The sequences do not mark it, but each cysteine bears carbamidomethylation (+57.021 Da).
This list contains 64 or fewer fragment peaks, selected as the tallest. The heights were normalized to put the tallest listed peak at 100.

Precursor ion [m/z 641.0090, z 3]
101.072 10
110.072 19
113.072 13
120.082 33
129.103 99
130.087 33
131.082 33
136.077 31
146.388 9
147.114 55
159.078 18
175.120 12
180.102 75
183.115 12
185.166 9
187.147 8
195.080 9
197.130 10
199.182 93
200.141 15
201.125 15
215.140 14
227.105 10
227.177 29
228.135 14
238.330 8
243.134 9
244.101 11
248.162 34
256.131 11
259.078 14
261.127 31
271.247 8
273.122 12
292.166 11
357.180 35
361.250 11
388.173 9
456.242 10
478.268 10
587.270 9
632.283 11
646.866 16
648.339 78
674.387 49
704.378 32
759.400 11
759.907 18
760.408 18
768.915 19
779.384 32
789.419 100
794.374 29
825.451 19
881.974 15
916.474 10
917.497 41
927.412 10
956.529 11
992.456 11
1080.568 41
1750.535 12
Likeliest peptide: ASNLQDLVYKN(deam)GQAGITK, 99%
Modified residues: deamidation on N11
Molecular formula: C83H137N23O29
Calculated mass: 1919.9953 Da
Source protein: Structural maintenance of chromosomes protein 2 (SMC2, O95347)
Protein positions: 59-76
Measured neutral mass: 1920.005 Da
Interpreted peaks:
y1 147.114
y2 248.162
y3 361.250
y7 674.387
y8 789.419
y9 917.497
y10 1080.568
y12(2+) 646.866
y13(2+) 704.378
y16(2+) 881.974
b2 159.078
b3 273.122
y1-18 129.103
y1-17 130.087
y4-17(2+) 201.125
y14-18(2+) 759.400
y14-17(2+) 759.907
y17-18(2+) 916.474
a2 131.082
internal LQD 357.180
Q immonium 101.072
Y immonium 136.077
y14-17(2+)+i 760.408

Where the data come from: The sample derives from Homo sapiens. Sample conditions: material: cell line. Proteolysis: trypsin. How were the ions fragmented? By HCD.